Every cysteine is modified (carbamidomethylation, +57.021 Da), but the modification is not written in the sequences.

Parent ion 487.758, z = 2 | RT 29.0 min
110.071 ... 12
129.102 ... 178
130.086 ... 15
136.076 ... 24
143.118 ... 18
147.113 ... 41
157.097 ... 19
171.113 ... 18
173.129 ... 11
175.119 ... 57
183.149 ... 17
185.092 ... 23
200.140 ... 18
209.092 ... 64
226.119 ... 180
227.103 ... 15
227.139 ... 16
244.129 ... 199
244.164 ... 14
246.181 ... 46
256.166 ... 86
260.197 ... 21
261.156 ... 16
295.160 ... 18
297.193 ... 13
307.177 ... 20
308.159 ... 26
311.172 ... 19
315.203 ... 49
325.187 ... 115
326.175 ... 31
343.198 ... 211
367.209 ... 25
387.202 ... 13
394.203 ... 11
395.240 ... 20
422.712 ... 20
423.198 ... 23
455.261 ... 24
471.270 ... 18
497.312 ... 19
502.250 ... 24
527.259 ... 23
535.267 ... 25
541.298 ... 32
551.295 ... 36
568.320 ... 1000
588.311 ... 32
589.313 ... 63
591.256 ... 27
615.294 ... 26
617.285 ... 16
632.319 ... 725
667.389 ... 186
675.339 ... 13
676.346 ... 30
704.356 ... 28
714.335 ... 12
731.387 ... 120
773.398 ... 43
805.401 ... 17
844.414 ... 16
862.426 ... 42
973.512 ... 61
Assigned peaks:
175.12 y1 +R
535.27 y4 +NVM(ox)
632.32 y5 +P
731.39 y6 +V
244.13 b2 +DK
343.20 b3 +V
471.27 y4-64
568.32 y5-64
615.29 y5-17
667.39 y6-64
226.12 b2-18
227.10 b2-17
325.19 b3-18
326.18 b3-17
315.20 a3
311.17 internal VPN
First choice: DKVPNVM(ox)R
How sure: 95%
Chemical formula: C40H71N13O13S
Intensity explained: 68%
Observed mass: 973.501 Da

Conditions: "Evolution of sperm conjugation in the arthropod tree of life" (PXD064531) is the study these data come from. The sample: organism: Cuerna striata; material: spermatostyles (pooled from several males); extract: SDS-PAGE gel slice, in-gel tryptic digest; fraction: gel slice 4. Protease: trypsin. Tandem mass spectra were obtained on Orbitrap Fusion Lumos.